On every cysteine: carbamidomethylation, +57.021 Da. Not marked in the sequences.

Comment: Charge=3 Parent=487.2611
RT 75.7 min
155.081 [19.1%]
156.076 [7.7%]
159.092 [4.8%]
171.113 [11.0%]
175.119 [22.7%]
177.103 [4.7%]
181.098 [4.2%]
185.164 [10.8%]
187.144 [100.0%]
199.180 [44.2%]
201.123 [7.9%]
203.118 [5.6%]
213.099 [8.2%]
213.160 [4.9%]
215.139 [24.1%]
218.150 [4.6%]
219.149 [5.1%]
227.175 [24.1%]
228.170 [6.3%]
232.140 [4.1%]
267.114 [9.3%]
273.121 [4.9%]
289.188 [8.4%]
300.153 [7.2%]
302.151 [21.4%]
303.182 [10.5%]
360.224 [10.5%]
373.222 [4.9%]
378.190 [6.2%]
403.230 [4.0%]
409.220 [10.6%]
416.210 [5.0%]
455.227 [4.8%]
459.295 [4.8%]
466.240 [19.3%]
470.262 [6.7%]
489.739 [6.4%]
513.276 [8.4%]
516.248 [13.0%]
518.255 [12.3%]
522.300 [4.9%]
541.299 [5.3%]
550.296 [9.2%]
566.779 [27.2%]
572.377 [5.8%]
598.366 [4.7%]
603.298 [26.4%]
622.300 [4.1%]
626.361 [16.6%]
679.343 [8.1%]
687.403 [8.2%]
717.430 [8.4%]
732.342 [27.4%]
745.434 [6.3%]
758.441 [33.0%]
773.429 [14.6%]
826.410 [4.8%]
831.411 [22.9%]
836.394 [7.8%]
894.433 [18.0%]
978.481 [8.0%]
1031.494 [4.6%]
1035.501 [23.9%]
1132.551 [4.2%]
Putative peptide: ILTPGFVEHYAGR
Probability correct: 99%
Elemental formula: C68H102N18O18
Theoretical neutral mass: 1458.7619 Da
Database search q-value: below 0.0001
Protein's organism: Cupriavidus metallidurans
Order taken from the database: Y10-A11
Ion assignments: 175.119: y_1; 199.180: a_2; 227.175: b_2; 232.140: y_2; 302.151: y_5++; 378.190: y_10+++; 416.210: y_7++; 466.240: y_4; 489.739: y_8++; 518.255: y_9++; 566.779: y_10++; 603.298: y_5; 732.342: y_6; 831.411: y_7; 978.481: y_8; 1035.501: y_9; 1132.551: y_10
Likely also present: TLADLVAAAK, 2+, precursor 486.79. Ions: 215.139: b_2; 218.150: y_2; 289.188: y_3; 360.224: y_4; 459.295: y_5; 572.377: y_6; 687.403: y_7; 758.441: y_8

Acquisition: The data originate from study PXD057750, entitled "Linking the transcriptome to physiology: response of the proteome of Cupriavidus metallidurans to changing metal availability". Sample species: Cupriavidus metallidurans CH34. Sample conditions: medium: Tris-buffered mineral salt medium with sodium gluconate. Cleaved with trypsin. Fragment spectra were generated by HCD and measured on Orbitrap Exploris 480.